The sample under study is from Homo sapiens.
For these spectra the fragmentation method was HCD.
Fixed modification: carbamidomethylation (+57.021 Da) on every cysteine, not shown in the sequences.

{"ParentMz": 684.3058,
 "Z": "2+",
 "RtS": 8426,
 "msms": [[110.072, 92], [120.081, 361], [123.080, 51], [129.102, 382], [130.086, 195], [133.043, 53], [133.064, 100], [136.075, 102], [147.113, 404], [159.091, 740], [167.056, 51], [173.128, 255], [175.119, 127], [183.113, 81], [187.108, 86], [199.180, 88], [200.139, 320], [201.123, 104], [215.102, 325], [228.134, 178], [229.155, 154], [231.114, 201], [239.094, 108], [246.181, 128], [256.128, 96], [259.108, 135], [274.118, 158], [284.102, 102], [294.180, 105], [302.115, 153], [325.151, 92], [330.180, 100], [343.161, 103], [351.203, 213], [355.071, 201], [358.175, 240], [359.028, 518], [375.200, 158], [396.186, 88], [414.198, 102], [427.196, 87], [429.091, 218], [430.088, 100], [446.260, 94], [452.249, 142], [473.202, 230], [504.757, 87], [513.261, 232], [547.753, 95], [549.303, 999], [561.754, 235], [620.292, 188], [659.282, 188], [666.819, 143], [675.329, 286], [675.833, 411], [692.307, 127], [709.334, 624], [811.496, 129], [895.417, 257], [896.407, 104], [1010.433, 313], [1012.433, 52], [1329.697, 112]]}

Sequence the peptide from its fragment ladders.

The precursor is at m/z 684.3058, its charge is 2+, and its neutral mass is 1366.597 Da.

y series (read from the C-terminus; start 19.018, water plus a proton):
y1 147.113: +128.095 = K
y2 294.180: +147.067 = F
y3 351.203: +57.023 = G
y4 452.249: +101.046 = T
y5 549.303: +97.054 = P
y6 709.334: +160.031 = C(+57.02)
y7 895.417: +186.083 = W
y8 1010.433: +115.016 = D
What is left from the last y ion to MH+: 357.17 = a gap, left open

b series, N-terminal end first, starting from the mass of a proton (1.007):
b2 259.108: +258.101 = perhaps E + E
b3 358.175: +99.067 = V
b4 473.202: +115.027 = D
b5 659.282: +186.080 = W

These steps get as far as {258.101}VDWCPTGFK, leaving the gaps open.

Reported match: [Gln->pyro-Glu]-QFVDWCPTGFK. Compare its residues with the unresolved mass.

258.101 Da is [Gln->pyro-Glu]-QF, whose residues add up to 258.100.
The peptide's calculated mass is 1366.602 Da.

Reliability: very strong
Fragment assignments: 120.081 is F immonium, 129.102 is y1-H2O, 130.086 is y1-NH3, 133.043 is C(cam) immonium, 147.113 is y1, 159.091 is W immonium, 187.108 is internal VD-CO, 215.102 is internal VD, 231.114 is a2, 256.128 is internal PTG, 259.108 is b2, 274.118 is internal DW-CO, 294.180 is y2, 302.115 is internal DW, 330.180 is a3, 351.203 is y3, 358.175 is b3, 452.249 is y4, 473.202 is b4, 549.303 is y5, 659.282 is b5, 692.307 is y6-NH3, 709.334 is y6, 895.417 is y7, 1010.433 is y8